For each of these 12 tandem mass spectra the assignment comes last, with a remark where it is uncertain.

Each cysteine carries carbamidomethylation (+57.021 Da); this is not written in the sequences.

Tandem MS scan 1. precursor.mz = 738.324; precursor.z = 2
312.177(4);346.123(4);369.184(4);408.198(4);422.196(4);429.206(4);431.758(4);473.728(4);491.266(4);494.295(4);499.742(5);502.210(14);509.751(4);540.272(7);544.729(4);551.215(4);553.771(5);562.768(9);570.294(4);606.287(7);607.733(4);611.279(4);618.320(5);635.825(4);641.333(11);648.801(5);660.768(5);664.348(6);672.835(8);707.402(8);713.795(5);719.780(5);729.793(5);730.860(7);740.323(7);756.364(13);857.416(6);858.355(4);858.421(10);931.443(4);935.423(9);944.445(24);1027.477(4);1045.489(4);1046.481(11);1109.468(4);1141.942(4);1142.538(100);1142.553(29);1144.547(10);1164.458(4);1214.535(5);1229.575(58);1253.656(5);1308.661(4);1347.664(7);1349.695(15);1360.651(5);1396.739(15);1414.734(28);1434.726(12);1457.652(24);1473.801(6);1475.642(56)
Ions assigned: 312.177 y2 +HR | 641.333 y5 +TEV | 756.364 y6 +D | 857.416 y7 +T | 429.206 y7²⁺ | 944.445 y8 +S | 1045.489 y9 +T | 1142.538 y10 +P | 1229.575 y11 +S | 1164.458 b11 | 1027.477 y9-H2O | 562.768 y10-H2O²⁺ | 606.287 y11-H2O²⁺ | 1475.642 parent | 346.123 internal DTE
Proposed sequence: DMSPTSTDTEVHR
Assignment confidence: confident
Formula: C58H94N18O25S
Bonds covered: 8 of 12

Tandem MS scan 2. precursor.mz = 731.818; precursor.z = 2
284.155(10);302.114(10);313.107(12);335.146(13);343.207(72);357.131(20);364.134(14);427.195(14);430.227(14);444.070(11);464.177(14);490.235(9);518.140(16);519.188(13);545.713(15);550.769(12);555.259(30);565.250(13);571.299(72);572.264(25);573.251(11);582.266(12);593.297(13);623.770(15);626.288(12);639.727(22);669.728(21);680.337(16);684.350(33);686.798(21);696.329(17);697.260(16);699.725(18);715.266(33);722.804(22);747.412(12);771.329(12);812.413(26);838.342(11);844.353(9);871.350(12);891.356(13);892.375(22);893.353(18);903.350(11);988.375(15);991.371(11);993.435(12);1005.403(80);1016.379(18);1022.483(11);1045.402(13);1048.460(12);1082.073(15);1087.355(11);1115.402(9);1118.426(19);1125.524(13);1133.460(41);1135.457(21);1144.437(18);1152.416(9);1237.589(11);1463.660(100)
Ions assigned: 343.207 y3 +PAR | 571.299 y5 +PM | 891.356 y7 +CC | 1005.403 y8 +N | 1133.460 y9 +Q | 623.770 y10²⁺ +L | 572.264 b5 | 988.375 y8-NH3 | 715.266 b6-NH3 | 722.804 parent-H2O²⁺
Proposed sequence: DTLQNCCPMPAR
Assignment confidence: confident
Formula: C57H95N19O20S3
Bonds covered: 6 of 11

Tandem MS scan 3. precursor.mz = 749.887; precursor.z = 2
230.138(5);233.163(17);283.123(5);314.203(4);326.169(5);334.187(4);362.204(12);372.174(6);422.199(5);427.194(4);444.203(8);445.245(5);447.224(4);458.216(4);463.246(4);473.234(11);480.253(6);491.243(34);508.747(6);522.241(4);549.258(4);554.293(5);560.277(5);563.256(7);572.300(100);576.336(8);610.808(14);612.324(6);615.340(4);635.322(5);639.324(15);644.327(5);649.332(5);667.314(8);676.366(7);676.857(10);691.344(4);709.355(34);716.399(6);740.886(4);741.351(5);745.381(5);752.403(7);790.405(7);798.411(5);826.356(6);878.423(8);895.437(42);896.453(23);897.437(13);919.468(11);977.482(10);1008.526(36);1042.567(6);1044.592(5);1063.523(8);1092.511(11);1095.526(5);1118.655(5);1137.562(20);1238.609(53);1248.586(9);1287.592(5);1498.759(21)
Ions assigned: 572.300 y5 | 709.355 y6 +H | 895.437 y7 +W | 1008.526 y8 +I | 1137.562 y9 +E | 1238.609 y10 +T | 362.204 b3 +FIT | 491.243 b4 +E | 790.405 b6 +IW | 458.216 y4-NH3 | 554.293 y5-H2O | 691.344 y6-H2O | 878.423 y7-NH3 | 560.277 y9-H2O²⁺ | 473.234 b4-H2O | 610.808 b10-NH3²⁺ | 233.163 a2 | 740.886 parent-H2O²⁺ | 1498.759 parent
Proposed sequence: FITEIWHPNVDK
Assignment confidence: confident
Formula: C71H103N17O19
Bonds covered: 6 of 11

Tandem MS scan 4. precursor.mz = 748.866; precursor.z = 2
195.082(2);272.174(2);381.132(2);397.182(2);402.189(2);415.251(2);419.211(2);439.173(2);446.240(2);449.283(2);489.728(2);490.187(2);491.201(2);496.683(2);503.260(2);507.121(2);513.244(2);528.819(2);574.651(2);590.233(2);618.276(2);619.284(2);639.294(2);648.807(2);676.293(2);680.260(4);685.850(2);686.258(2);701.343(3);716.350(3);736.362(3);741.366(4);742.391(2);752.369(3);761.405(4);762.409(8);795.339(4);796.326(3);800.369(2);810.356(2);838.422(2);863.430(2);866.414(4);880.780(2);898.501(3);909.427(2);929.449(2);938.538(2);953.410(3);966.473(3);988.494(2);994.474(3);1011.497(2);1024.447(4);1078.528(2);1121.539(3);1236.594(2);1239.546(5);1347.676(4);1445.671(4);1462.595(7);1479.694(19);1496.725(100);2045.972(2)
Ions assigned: 446.240 y4 | 503.260 y5 +G | 1078.528 y10 | 419.211 b3 +RFD | 639.294 b5 +GY | 752.369 b6 +L | 866.414 b7 +N | 994.474 b8 +Q | 1236.594 b11 +GAN | 838.422 a7 | 1496.725 parent
Proposed sequence: RFDGYLNQGANNK
Assignment confidence: fairly confident
Formula: C64H97N21O21
Bonds covered: 7 of 12

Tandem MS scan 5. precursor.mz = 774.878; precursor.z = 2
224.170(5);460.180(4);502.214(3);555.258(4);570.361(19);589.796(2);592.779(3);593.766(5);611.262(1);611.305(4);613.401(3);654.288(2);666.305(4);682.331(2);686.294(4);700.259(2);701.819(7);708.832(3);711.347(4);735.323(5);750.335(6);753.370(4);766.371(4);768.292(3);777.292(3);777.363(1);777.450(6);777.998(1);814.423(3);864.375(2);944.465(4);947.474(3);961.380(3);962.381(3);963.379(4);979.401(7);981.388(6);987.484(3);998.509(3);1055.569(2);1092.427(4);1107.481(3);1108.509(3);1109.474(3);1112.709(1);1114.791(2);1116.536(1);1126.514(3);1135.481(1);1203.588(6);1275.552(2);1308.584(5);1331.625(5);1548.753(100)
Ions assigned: 735.323 y6 | 864.375 y7 +E | 979.401 y8 +D | 1107.481 y9 +K | 654.288 y11²⁺ +AE | 570.361 b5 | 814.423 b7 +DE | 1331.625 b11 | 666.305 b11²⁺ | 701.819 b12²⁺ +A | 961.380 y8-H2O | 962.381 y8-NH3 | 224.170 b2-H2O | 593.766 b10-NH3²⁺ | 766.371 parent-NH3²⁺ | 1548.753 parent | 460.180 internal MEQA | 502.214 internal EKDE
Proposed sequence: KLAEKDEEMEQAK
Assignment confidence: confident
Formula: C64H109N17O25S
Bonds covered: 7 of 12

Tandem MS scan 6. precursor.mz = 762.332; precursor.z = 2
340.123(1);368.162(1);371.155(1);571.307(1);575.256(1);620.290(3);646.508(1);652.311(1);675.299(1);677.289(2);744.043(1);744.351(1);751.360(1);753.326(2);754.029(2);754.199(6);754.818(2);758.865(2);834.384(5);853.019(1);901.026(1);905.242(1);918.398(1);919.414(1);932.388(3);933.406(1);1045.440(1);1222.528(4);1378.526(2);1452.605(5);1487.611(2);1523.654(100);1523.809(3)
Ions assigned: 620.290 y4 | 834.384 y6 +VD | 1222.528 y9 +CLD | 1452.605 y11 +TE | 575.256 b5 | 932.388 y7-NH3 | 753.326 parent-H2O²⁺ | 1523.654 parent
Proposed sequence: ATECLDVDECRR
Assignment confidence: fairly confident
Formula: C58H98N20O24S2
Bonds covered: 5 of 11

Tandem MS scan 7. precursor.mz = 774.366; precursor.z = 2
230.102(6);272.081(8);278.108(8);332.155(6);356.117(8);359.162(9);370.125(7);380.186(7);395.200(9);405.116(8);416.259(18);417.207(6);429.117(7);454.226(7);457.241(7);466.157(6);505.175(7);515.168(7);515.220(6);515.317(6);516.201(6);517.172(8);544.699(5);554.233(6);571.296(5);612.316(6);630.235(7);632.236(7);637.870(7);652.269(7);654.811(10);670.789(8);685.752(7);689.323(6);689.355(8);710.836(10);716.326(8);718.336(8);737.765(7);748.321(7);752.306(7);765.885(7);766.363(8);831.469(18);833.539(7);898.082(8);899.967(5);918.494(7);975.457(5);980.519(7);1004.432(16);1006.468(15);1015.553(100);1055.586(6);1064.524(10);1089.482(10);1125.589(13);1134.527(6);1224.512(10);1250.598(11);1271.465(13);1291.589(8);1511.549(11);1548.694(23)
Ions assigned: 416.259 y3 +LQR | 831.469 y8 | 918.494 y9 +S | 1015.553 y10 +P | 630.235 b6 | 1125.589 y11-H2O | 515.168 b5-H2O
Proposed sequence: SSDDQPSGGTTVLQR
Assignment confidence: fairly confident
Formula: C61H102N20O27
Bonds covered: 4 of 14

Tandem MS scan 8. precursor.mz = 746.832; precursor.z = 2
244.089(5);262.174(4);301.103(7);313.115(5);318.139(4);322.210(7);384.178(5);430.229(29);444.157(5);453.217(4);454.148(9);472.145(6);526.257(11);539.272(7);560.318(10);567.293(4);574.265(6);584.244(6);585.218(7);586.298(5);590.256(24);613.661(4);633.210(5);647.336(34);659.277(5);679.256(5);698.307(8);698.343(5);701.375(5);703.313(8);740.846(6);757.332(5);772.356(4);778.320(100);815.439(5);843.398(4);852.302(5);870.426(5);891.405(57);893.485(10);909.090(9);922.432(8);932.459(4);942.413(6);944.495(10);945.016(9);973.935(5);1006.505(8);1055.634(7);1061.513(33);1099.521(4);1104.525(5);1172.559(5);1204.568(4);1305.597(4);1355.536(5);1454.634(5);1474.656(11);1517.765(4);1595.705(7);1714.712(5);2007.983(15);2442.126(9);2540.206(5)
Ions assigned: 430.229 y4 | 590.256 y5 +C | 778.320 y7 +GM | 891.405 y8 +L | 1061.513 y10 +GL | 772.356 b8 | 472.145 b5-NH3 | 584.244 b6-H2O | 698.307 b7-NH3
Proposed sequence: GMDQGLLGMCPGEK
Assignment confidence: fairly confident
Formula: C60H101N17O21S3
Bonds covered: 6 of 13

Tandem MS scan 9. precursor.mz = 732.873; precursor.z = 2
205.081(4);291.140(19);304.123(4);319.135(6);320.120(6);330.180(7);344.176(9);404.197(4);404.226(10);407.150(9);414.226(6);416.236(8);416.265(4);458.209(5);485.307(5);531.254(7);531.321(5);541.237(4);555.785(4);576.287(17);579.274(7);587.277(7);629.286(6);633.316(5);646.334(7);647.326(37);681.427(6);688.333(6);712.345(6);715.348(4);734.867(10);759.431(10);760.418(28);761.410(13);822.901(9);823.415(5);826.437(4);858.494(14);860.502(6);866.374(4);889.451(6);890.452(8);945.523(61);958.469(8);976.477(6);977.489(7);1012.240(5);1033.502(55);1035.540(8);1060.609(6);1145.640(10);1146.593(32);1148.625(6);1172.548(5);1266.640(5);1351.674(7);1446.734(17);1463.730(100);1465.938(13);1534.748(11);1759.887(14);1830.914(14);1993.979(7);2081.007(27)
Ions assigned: 531.321 y5 | 646.334 y6 +D | 759.431 y7 +L | 858.494 y8 +V | 945.523 y9 +S | 1145.640 y11 +SL | 320.120 b3 +GDF | 407.150 b4 +S | 688.333 b7-H2O
Proposed sequence: GDFSLSVLDEGVVK
Assignment confidence: fairly confident
Formula: C65H105N15O23
Bonds covered: 7 of 13

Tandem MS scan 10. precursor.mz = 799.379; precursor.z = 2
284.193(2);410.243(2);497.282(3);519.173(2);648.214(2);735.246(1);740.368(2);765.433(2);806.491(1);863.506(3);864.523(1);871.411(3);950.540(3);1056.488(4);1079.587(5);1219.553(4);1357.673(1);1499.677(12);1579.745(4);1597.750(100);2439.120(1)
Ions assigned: 950.540 y9 | 1079.587 y10 +E | 1357.673 y12 +YD | 519.173 b4 | 648.214 b5 +E | 410.243 y7-NH3²⁺ | 1597.750 parent
Proposed sequence: [Gln->pyro-Glu]-QEYDEGGPSIVHRK
Assignment confidence: tentative

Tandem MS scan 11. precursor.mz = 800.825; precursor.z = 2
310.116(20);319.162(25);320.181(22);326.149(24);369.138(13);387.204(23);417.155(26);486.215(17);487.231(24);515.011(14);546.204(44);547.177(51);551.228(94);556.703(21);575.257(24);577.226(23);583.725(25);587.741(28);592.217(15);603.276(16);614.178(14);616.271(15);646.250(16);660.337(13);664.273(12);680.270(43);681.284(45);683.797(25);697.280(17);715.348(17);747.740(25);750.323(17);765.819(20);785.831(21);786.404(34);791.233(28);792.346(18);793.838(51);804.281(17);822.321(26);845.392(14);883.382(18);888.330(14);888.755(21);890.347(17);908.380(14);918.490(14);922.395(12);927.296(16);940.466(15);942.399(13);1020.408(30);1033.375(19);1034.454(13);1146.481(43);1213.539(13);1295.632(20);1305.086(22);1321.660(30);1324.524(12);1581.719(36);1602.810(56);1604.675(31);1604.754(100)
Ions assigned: 551.228 y4 | 680.270 y5 +E | 908.380 y7 +EV | 1324.524 y10 +CQQ | 487.231 y4-CH4SO | 616.271 y5-CH4SO | 1146.481 y9-H2O
Proposed sequence: EFCQQEVEPM[Oxidation]CK
Assignment confidence: fairly confident
Formula: C65H101N17O24S3
Bonds covered: 4 of 11

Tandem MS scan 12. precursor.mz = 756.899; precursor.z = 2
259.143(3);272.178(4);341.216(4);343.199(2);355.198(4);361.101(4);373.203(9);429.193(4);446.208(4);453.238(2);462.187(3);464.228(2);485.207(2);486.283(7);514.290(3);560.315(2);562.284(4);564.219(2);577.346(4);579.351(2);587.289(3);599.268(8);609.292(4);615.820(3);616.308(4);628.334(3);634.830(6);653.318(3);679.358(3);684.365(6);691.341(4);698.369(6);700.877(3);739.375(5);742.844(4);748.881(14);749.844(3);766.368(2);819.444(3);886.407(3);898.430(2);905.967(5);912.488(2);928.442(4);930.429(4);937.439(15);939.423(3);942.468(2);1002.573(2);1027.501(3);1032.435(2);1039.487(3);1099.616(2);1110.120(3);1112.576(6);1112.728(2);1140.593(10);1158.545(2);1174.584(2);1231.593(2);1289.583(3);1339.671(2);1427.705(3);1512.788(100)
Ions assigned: 373.203 y3 +PEK | 486.283 y4 +L | 684.365 b6 | 928.442 b8 +ED | 1027.501 b9 +V | 1140.593 b10 +L | 355.198 y3-H2O | 464.228 y8-NH3²⁺ | 1339.671 y12-NH3 | 453.238 b4-NH3 | 562.284 b10-NH3²⁺ | 1512.788 parent
Proposed sequence: RVDVVDEDVLPEK
Assignment confidence: fairly confident
Formula: C65H109N17O24
Bonds covered: 4 of 12

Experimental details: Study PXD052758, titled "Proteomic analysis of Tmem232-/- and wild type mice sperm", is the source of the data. The analysed material came from Mus musculus. The enzyme used for digestion was trypsin. Instrument of acquisition: timsTOF Pro. The peak lists were processed by MaxQuant, which moves fragments of known charge to their 1+ m/z.